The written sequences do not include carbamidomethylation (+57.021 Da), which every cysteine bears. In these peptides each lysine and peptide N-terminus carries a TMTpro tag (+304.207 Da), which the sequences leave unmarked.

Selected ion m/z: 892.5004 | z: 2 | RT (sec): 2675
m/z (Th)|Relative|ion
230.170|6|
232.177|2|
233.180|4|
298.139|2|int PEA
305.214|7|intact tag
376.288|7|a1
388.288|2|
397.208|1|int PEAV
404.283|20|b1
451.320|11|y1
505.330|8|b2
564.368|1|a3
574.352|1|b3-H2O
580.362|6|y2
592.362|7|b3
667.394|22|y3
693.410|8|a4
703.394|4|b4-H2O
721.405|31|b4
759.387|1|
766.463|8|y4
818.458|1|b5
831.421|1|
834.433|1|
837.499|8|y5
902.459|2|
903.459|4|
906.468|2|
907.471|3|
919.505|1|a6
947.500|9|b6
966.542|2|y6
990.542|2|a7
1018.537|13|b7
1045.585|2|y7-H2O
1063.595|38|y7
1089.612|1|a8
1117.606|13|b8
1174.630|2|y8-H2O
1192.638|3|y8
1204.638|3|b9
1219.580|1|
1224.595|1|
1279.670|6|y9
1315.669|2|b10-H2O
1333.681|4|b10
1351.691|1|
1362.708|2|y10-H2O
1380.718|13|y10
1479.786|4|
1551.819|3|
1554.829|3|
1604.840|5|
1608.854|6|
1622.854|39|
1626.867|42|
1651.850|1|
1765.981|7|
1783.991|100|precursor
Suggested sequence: VTSEPEAVSEK
Conf.: near certain
Competing matches: nothing close
Elemental formula: C65[13C]14H132N14[15N]4O27; Monoisotopic mass: 1782.9860 Da; Error: +0.1 ppm; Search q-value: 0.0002; Source protein: Microtubule-associated protein 2 (Map2, P15146); Residues: 520-530; Neutral mass: 1782.986 Da; Order not shown by the fragments: none

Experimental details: Origin (species): Rattus norvegicus. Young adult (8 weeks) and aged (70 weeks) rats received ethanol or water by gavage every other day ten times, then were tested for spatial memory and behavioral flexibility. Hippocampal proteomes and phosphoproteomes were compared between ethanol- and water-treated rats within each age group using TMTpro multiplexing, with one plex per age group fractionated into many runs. Sample details: material: hippocampus; time: aged (70 weeks old at start); tmt mix: ethanol gavage and water gavage rats; fraction: 17. Enzyme: trypsin. Spectrometer: Q Exactive HF.